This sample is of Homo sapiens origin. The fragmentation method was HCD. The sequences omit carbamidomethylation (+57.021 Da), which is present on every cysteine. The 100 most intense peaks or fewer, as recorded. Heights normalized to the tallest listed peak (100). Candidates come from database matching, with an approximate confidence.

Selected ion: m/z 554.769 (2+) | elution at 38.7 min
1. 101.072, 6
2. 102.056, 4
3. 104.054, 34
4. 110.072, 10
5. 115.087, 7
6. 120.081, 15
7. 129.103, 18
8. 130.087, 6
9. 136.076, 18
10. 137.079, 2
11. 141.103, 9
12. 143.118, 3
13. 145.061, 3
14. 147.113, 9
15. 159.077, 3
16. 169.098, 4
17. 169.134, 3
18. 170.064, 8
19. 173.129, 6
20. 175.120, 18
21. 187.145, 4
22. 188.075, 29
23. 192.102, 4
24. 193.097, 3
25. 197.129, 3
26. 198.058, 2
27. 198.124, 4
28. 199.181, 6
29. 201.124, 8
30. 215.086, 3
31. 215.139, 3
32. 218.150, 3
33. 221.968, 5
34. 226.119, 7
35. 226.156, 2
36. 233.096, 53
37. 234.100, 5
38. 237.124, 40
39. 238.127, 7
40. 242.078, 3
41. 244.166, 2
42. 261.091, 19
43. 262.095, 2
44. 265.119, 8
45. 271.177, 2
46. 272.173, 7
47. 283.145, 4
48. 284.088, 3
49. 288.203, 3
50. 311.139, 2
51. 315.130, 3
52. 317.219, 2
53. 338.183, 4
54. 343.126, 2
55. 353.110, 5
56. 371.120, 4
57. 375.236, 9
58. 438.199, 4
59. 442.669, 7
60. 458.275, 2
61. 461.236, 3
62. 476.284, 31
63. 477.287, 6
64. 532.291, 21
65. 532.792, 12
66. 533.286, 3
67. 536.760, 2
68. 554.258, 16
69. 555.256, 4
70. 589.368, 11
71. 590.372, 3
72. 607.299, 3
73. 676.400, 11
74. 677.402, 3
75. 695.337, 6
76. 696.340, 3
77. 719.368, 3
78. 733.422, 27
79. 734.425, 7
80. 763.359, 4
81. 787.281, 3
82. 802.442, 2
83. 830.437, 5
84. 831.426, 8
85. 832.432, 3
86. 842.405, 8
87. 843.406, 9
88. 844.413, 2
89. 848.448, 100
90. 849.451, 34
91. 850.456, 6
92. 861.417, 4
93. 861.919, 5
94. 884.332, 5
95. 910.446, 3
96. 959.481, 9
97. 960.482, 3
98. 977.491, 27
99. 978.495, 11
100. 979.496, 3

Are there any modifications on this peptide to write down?
Yes, the peptide is modified: deamidation on N3.

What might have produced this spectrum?
MEN(+0.98)GSITSIR - firm

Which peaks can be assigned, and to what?
848.448 → y8
233.096 → a2
849.451 → y8 M+1
104.054 → M immonium
476.284 → y4
733.422 → y7
977.491 → y9
261.091 → b2
175.120 → y1
676.400 → y6
978.495 → y9 M+1
589.368 → y5
375.236 → y3
959.481 → y9-H2O
201.124 → internal SI
831.426 → y8-NH3
734.425 → y7 M+1
477.287 → y4 M+1
173.129 → internal SI-CO
850.456 → y8 M+2
830.437 → y8-H2O
234.100 → a2 M+1
102.056 → E immonium
187.145 → internal IT-CO
677.402 → y6 M+1
832.432 → y8-NH3 M+1
960.482 → y9-H2O M+1
288.203 → y2
197.129 → internal IT-H2O
145.061 → internal GS
215.139 → internal IT
979.496 → y9 M+2
590.372 → y5 M+1
271.177 → y2-NH3
458.275 → y4-H2O
262.095 → b2 M+1

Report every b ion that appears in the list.
b2.

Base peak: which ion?
m/z 848.448, ion y8, the last 8 residues (NGSITSIR), charge 1+.

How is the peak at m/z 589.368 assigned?
Peak at m/z 589.368, assigned y5: the last 5 residues (ITSIR), charge 1+.